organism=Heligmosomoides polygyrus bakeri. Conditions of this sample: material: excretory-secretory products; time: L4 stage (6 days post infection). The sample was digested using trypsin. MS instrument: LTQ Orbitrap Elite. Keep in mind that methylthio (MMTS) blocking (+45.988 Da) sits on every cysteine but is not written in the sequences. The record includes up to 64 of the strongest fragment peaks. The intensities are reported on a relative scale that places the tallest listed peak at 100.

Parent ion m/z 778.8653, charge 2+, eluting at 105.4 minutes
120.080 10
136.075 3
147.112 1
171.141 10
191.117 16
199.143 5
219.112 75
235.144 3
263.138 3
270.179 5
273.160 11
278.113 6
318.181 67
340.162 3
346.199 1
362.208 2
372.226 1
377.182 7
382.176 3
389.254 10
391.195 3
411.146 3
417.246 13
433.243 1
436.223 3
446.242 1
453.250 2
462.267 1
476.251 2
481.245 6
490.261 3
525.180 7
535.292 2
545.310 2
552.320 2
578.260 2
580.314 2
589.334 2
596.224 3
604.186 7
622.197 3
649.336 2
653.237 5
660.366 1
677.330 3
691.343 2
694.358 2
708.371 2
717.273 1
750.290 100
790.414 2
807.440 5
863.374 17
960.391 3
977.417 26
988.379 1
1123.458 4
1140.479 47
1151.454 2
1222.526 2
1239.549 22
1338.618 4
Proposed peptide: FAVVYNLPGANCDK
Assignment confidence: near certain
Runners-up: n/a
PTMs: only the fixed ones | Backbone bonds with an ion: 9 of 13 | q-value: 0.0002 | Protein: Cystatin domain-containing protein (HPBE_LOCUS14259, A0A183FZQ5) | Location: 96-109 | Order not shown by the fragments: F1-A2, G9-A10, N11-D13
Matched peaks:
120.080 10 F immonium
136.075 3 Y immonium
147.112 1 y1
171.141 10 ?
191.117 16 a2
199.143 5 internal VV
219.112 75 b2
235.144 3 internal VY-CO
263.138 3 internal VY
270.179 5 internal AVV
273.160 11 ?
278.113 6 internal YN
318.181 67 b3
340.162 3 internal PGAN
346.199 1 ?
362.208 2 internal VVY
372.226 1 ?
377.182 7 internal VYN
382.176 3 ?
389.254 10 a4
391.195 3 internal YNL
411.146 3 ?
417.246 13 b4
433.243 1 internal AVVY
436.223 3 ?
446.242 1 ?
453.250 2 ?
462.267 1 ?
476.251 2 internal VVYN
481.245 6 ?
490.261 3 ?
525.180 7 y4
535.292 2 ?
545.310 2 ?
552.320 2 a5
578.260 2 ?
580.314 2 b5
589.334 2 ?
596.224 3 ?
604.186 7 internal PGANCD
622.197 3 ?
649.336 2 ?
653.237 5 y6
660.366 1 ?
677.330 3 b6-NH3
691.343 2 ?
694.358 2 b6
708.371 2 ?
717.273 1 ?
750.290 100 y7
790.414 2 b7-NH3
807.440 5 b7
863.374 17 y8
960.391 3 y9-NH3
977.417 26 y9
988.379 1 ?
1123.458 4 y10-NH3
1140.479 47 y10
1151.454 2 ?
1222.526 2 y11-NH3
1239.549 22 y11
1338.618 4 y12